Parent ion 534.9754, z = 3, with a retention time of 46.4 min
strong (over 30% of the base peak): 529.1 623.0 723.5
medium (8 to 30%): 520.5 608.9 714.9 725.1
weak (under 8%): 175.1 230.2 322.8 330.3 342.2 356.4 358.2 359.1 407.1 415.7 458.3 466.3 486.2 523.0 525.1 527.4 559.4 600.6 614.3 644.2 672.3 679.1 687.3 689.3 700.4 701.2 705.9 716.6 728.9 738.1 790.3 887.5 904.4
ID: (+229.16)-QQWTNK(+229.16)PSR, 0.99
PTMs: a TMT 6/10/11-plex tag on the N-terminus and a TMT 6/10/11-plex tag on K6
Chemical formula: C65[13C]8H117N19[15N]2O19
Precursor mass error: +0.0 ppm
Explained intensity: 39%
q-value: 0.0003
Protein match: Alpha-galactosidase (PAPYR_53, A0ABQ8V192)
Organism: Paratrimastix pyriformis
Fragment ions: {"b6 2+": 623.0, "precursor-H2O 3+": 529.1, "b8 2+": 714.9, "y3": 359.1, "y3-NH3": 342.2, "b1": 358.2, "b2": 486.2, "b8-H2O 2+": 705.9, "y7 2+": 559.4, "y1": 175.1, "y6 2+": 466.3, "b3": 672.3}

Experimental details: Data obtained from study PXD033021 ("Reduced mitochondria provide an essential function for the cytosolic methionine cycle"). Sample from Paratrimastix pyriformis. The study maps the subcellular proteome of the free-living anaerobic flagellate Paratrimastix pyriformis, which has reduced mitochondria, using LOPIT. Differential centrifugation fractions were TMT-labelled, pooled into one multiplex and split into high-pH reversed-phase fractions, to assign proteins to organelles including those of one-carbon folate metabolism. Recorded for this sample: material: cells; tmt channels: differential centrifugation subcellular fractions (LOPIT). Cleavage enzyme: trypsin. Acquisition details: instrument Orbitrap Fusion, fragmentation CID. Fragment masses are of low resolution, good to about 0.5 m/z.